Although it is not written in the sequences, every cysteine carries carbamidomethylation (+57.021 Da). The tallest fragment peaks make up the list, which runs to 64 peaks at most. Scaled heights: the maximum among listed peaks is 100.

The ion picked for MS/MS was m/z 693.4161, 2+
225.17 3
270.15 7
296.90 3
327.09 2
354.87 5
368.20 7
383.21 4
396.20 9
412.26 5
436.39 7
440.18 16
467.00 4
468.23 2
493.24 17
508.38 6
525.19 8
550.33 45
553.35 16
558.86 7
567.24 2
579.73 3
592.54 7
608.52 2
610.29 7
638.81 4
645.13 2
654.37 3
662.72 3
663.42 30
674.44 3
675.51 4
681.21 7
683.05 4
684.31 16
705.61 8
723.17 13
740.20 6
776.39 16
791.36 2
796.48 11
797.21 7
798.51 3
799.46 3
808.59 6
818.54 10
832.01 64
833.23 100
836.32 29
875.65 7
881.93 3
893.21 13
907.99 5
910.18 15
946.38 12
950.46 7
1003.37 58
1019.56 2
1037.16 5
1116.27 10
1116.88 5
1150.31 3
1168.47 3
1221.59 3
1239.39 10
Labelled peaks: y6 550.33, y7 663.42, y8 776.39, y9 833.23, y10 946.38, y11 1003.37, y12 1116.27, y12 2+ 558.86, b3 270.15, b4 383.21, b5 440.18, b6 553.35, b7 610.29, b8 723.17, b9 836.32, b10 893.21, b11 950.46, b13 1168.47, b14 1239.39, y7-H2O 645.13, b9-H2O 818.54, b12-H2O 1019.56, b14-H2O 1221.59, a5 412.26, a6 525.19, y5 or y11-H2O 2+ 493.24, precursor-H2O 2+ 684.31
Ranking:
1) IGVIGLGLIGGSMAK - almost certain
Modified residues: none
Matched intensity: 66%
Bond coverage: 11 of 14
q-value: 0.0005
Protein: Prephenate dehydrogenase (CLNEO_13270, A0A136WFL9)
Species: Anaerotignum neopropionicum

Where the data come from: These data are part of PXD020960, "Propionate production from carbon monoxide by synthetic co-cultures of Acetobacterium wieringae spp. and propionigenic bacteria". The study's record names Acetobacterium wieringae and Anaerotignum neopropionicum DSM 3847. Sample details: strain: Acetobacterium wieringae strain JM + Anaerotignum neopropionicum DSM 3847; material: cell pellet; treatment: carbon monoxide with 20 mM acetate; medium: basal medium with 1 mM formate, 0.1 g/L yeast extract, 20 mM acetate, CO/N2/CO2 (50:30:20) headspace; time: day 15; extract: SDS lysate, in-gel trypsin digest; fraction: gel slice 3. Cleaved with trypsin. Precursors were fragmented using CID; instrument: LTQ Orbitrap. Fragment tolerance: 0.5 m/z.